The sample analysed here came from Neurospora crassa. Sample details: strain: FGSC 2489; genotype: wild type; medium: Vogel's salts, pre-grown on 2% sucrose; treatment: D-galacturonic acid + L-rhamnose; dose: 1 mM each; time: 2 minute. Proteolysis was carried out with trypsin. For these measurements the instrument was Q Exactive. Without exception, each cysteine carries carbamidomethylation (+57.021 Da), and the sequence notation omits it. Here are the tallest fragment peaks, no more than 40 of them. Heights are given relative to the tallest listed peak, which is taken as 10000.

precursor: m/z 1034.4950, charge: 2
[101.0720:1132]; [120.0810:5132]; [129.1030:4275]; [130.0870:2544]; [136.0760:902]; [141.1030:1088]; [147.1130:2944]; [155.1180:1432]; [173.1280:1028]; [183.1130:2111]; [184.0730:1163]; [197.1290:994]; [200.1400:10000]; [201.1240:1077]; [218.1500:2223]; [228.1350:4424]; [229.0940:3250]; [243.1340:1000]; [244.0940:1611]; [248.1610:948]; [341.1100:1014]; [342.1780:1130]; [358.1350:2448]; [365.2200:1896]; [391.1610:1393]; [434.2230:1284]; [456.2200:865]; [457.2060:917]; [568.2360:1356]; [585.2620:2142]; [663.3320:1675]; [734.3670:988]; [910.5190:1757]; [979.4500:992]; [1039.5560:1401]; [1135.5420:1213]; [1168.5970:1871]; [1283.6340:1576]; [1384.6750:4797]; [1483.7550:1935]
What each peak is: 120.0810 = imm. F; 129.1030 = y(1)-H2O; 130.0870 = y(1)-NH3; 147.1130 = y(1); 200.1400 = a(2); 201.1240 = y(2)-NH3; 218.1500 = y(2); 228.1350 = b(2); 229.0940 = int NN; 243.1340 = int EL; 244.0940 = int NE; 342.1780 = b(3); 358.1350 = int NNE; 365.2200 = y(3); 456.2200 = b(4); 457.2060 = int NNEV; 568.2360 = b(5)-NH3; 585.2620 = b(5); 910.5190 = y(7); 1039.5560 = y(8); 1168.5970 = y(9); 1283.6340 = y(10); 1384.6750 = y(11); 1483.7550 = y(12)
First choice: NINNEVTDEEFRELFAK
Match probability: 90%
Modified residues: none; Calculated mass: 2066.9909 Da; Mass error: -7.5 ppm; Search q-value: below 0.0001; Protein match: Polyadenylate-binding protein, cytoplasmic and nuclear (pabp-1, Q7S6N6); Location: 247-263